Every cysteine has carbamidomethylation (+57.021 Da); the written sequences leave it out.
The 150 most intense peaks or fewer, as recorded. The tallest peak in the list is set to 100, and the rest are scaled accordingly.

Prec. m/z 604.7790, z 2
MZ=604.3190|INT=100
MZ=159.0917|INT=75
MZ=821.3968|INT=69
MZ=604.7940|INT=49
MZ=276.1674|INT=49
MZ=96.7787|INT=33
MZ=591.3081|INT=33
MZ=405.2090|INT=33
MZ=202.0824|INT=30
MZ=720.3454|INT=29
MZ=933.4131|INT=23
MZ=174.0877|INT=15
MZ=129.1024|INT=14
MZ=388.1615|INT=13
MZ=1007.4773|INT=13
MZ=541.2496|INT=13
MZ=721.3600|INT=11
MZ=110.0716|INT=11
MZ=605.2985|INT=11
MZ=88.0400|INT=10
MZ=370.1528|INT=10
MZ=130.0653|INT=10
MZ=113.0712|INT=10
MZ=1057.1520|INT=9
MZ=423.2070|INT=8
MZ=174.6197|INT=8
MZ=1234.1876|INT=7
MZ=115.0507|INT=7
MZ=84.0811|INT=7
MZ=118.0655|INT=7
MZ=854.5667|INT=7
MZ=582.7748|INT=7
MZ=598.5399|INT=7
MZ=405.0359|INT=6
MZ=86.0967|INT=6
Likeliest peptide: NSWTESVSGNK (0.99)
Formula: C50H77N15O20
Precursor mass error: -2.9 ppm
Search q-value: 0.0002
Protein's organism: Escherichia coli
Fragment assignments: 84.0811 is Imm-K-NH3, 129.1024 is y1-H2O+, 159.0917 is Imm-W, 174.0877 is a2+, 202.0824 is b2+, 370.1528 is b3-H2O+, 388.1615 is b3+, 405.2090 is y4+, 591.3081 is y6+, 720.3454 is y7+, 821.3968 is y8+, 1007.4773 is y9+

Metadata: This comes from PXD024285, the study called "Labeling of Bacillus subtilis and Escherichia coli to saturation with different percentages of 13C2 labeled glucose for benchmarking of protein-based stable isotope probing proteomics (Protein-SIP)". Species listed for the study: Escherichia coli and Bacillus subtilis subsp. subtilis 6051-HGW. Sample conditions: strain: K12; material: cells; medium: M9 minimal medium with glucose; treatment: glucose-2-13C labeling; dose: 0% 13C2 glucose (natural abundance). Protease: trypsin. Fragmentation by HCD; spectra measured on Q Exactive Plus.